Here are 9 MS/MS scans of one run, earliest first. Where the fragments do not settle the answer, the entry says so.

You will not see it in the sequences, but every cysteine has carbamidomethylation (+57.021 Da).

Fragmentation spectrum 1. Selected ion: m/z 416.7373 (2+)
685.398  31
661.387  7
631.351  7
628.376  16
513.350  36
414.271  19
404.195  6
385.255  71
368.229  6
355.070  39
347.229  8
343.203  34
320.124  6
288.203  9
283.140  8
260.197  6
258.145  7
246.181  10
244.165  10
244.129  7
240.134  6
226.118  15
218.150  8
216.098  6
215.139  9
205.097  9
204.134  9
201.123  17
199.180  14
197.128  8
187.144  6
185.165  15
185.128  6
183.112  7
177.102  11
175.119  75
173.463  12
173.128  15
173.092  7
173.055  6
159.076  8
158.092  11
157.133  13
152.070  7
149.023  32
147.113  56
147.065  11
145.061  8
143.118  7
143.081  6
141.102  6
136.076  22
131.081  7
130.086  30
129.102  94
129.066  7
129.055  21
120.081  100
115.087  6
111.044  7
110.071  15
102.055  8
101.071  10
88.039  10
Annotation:
| m/z | ion |
|---|---|
| 175.119 | y1+ |
| 288.203 | y2+ |
| 385.255 | y3+ |
| 513.350 | y4+ |
| 628.376 | y5+ |
| 685.398 | y6+ |
| 343.203 | y6++ |
| 205.097 | b2+ |
| 320.124 | b3+ |
| 158.092 | y1-NH3+ |
| 368.229 | y3-NH3+ |
| 216.098 | b4-NH3++ |
| 177.102 | a2+ |
| 88.039 | imm(D) |
| 120.081 | imm(F) |
Sequence: FGDKPIR [fairly confident, 95%]
Calculated mass: 831.4603 Da
Order taken from the database: none

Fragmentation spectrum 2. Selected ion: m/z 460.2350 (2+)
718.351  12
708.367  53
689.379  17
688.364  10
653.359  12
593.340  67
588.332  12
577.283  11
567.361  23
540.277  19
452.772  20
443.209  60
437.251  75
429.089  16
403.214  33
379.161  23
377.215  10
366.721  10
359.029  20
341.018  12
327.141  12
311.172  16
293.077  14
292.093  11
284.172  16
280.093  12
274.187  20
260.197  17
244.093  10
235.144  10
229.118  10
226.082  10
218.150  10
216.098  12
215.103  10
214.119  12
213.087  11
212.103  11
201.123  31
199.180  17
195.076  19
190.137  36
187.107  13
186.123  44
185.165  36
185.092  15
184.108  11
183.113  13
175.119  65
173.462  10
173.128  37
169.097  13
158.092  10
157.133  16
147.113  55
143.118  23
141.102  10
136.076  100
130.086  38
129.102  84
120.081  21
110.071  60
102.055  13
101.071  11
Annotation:
| m/z | ion |
|---|---|
| 175.119 | y1+ |
| 593.340 | y5+ |
| 708.367 | y6+ |
| 403.214 | y7++ |
| 212.103 | b2+ |
| 158.092 | y1-NH3+ |
| 195.076 | b2-NH3+ |
| 184.108 | a2+ |
| 120.081 | imm(F) |
Sequence: NPDGFTLR [leaning, 75%]; alternatively none of these [doubtful, 25%]

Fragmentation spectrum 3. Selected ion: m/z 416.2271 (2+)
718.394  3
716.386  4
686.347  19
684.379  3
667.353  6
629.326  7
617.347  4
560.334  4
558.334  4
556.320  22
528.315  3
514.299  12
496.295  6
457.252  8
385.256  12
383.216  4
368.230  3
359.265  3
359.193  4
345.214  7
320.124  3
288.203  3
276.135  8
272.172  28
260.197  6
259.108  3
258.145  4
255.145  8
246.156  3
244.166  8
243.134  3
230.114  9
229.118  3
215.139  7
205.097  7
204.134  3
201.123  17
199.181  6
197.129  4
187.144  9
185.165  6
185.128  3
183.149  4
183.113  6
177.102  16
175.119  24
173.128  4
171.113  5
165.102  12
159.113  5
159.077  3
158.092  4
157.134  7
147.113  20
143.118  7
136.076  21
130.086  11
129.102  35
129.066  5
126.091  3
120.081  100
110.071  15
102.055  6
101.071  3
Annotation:
| m/z | ion |
|---|---|
| 175.119 | y1+ |
| 272.172 | y2+ |
| 457.252 | y4+ |
| 556.320 | y5+ |
| 684.379 | y6+ |
| 276.135 | b2+ |
| 158.092 | y1-NH3+ |
| 255.145 | y2-NH3+ |
| 667.353 | y6-NH3+ |
| 259.108 | b2-NH3+ |
| 101.071 | imm(Q) |
| 120.081 | imm(F) |
Sequence: FQVNAPR [fairly confident, 85%]; alternatively none of these [doubtful, 15%]
Calculated mass: 830.4399 Da
Order taken from the database: N4-A5

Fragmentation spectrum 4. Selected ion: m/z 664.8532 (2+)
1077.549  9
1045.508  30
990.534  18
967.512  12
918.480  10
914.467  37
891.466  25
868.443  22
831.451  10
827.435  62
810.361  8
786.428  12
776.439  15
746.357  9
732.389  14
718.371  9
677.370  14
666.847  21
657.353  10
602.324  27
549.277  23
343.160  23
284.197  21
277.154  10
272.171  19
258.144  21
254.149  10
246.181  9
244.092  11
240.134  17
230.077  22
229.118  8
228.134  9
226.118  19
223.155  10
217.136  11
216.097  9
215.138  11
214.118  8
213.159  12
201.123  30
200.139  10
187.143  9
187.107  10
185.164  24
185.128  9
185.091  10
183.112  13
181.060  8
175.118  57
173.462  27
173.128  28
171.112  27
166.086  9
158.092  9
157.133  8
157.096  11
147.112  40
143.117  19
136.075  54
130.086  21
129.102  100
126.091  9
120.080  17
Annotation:
| m/z | ion |
|---|---|
| 175.118 | y1+ |
| 602.324 | y5+ |
| 827.435 | y7+ |
| 914.467 | y8+ |
| 1045.508 | y9+ |
| 171.112 | b2+ |
| 284.197 | b3+ |
| 158.092 | y1-NH3+ |
| 143.117 | a2+ |
Sequence: VAIMSPQPQTTR [fairly confident, 95%]
Calculated mass: 1327.6918 Da
Order taken from the database: V1-A2, P6-Q7, P8-T11

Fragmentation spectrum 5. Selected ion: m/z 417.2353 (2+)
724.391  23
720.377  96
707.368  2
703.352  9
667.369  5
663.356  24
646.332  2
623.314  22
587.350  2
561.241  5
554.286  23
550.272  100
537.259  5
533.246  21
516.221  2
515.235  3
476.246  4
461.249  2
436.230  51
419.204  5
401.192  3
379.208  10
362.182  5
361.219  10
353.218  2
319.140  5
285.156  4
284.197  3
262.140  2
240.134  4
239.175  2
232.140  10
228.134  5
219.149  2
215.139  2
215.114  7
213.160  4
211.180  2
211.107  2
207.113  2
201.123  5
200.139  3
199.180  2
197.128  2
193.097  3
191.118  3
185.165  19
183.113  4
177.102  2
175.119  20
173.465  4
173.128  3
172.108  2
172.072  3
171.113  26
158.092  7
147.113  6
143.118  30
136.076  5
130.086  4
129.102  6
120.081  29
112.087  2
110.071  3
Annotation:
| m/z | ion |
|---|---|
| 175.119 | y1+ |
| 232.140 | y2+ |
| 379.208 | y3+ |
| 436.230 | y4+ |
| 550.272 | y5+ |
| 663.356 | y6+ |
| 720.377 | y7+ |
| 171.113 | b2+ |
| 284.197 | b3+ |
| 158.092 | y1-NH3+ |
| 215.114 | y2-NH3+ |
| 362.182 | y3-NH3+ |
| 419.204 | y4-NH3+ |
| 533.246 | y5-NH3+ |
| 646.332 | y6-NH3+ |
| 703.352 | y7-NH3+ |
| 143.118 | a2+ |
| 172.072 | int NG |
| 200.139 | int IN-CO |
| 228.134 | int IN |
| 285.156 | int GIN |
| 319.140 | int NGF |
| 112.087 | imm(R-NH3) |
| 120.081 | imm(F) |
Sequence: IGINGFGR [confident, 98%]
Calculated mass: 832.4555 Da
Order taken from the database: none

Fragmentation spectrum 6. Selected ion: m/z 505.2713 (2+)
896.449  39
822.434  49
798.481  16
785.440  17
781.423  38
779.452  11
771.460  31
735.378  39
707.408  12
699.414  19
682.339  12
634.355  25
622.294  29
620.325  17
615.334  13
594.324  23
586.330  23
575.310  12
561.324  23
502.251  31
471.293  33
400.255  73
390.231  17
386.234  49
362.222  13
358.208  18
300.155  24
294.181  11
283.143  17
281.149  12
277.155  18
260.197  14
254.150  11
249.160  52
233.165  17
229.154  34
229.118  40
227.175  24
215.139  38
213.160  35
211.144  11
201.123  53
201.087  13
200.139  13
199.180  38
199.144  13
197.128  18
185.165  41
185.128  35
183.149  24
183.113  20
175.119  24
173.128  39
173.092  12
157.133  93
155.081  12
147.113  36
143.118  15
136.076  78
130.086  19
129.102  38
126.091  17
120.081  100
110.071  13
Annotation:
| m/z | ion |
|---|---|
| 147.113 | y1+ |
| 260.197 | y2+ |
| 471.293 | y4+ |
| 634.355 | y5+ |
| 781.423 | y6+ |
| 896.449 | y7+ |
| 229.118 | b2+ |
| 129.102 | y1-H2O+ |
| 130.086 | y1-NH3+ |
| 201.123 | a2+ |
| 120.081 | imm(F) |
| 136.076 | imm(Y) |
Sequence: IDFYPNIK [fairly confident, 95%]
Calculated mass: 1008.5280 Da
Order taken from the database: P5-N6

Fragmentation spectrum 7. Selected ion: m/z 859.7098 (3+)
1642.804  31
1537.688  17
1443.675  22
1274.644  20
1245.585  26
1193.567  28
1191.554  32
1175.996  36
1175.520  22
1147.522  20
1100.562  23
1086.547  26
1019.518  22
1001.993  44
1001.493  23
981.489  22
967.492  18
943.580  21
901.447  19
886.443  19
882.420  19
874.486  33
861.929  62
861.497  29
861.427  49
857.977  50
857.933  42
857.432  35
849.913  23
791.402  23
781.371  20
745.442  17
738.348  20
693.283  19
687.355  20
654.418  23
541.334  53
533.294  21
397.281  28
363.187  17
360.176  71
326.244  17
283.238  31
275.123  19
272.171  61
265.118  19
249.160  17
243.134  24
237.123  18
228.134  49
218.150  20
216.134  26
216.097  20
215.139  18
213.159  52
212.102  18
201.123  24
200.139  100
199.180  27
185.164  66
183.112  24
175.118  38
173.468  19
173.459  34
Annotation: none
Sequence: no confident match

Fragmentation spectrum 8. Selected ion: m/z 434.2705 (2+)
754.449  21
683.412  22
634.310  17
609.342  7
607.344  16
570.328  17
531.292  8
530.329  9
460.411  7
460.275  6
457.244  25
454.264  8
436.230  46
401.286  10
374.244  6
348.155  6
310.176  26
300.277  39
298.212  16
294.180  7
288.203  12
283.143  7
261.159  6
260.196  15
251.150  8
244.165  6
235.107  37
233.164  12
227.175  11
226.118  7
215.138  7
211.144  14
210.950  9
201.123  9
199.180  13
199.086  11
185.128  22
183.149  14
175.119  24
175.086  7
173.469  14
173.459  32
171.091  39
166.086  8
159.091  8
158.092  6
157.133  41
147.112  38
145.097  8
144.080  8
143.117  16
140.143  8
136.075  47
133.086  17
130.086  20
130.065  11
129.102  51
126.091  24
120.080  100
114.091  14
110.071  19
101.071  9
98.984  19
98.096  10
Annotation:
| m/z | ion |
|---|---|
| 147.112 | y1+ |
| 310.176 | y2+ |
| 457.244 | y3+ |
| 570.328 | y4+ |
| 683.412 | y5+ |
| 754.449 | y6+ |
| 185.128 | b2+ |
| 298.212 | b3+ |
| 129.102 | y1-H2O+ |
| 130.086 | y1-NH3+ |
| 157.133 | a2+ |
| 374.244 | int LLF |
| 120.080 | imm(F) |
| 136.075 | imm(Y) |
Sequence: IALLFYK [doubtful, 30%]; alternatively LALIFYK [doubtful, 30%]; alternatively LAILFYK [doubtful, 30%]
The I/L forms fit the peaks equally well.

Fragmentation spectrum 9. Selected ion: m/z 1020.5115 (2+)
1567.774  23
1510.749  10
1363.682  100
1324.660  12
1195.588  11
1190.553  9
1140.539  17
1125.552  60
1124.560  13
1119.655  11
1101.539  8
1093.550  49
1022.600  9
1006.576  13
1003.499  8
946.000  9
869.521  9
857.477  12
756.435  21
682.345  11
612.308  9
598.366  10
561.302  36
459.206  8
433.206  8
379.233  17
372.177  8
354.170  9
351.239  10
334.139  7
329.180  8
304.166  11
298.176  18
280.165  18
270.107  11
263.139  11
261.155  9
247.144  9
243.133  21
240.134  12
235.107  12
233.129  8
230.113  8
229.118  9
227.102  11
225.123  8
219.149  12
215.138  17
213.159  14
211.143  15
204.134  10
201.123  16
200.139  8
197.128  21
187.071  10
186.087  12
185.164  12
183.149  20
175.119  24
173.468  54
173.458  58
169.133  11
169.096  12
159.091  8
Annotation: none
Sequence: unidentified

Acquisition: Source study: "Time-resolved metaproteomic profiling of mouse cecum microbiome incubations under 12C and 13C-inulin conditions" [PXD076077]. Digestion of the proteins employed trypsin. Which instrument and fragmentation? Orbitrap Fusion and HCD.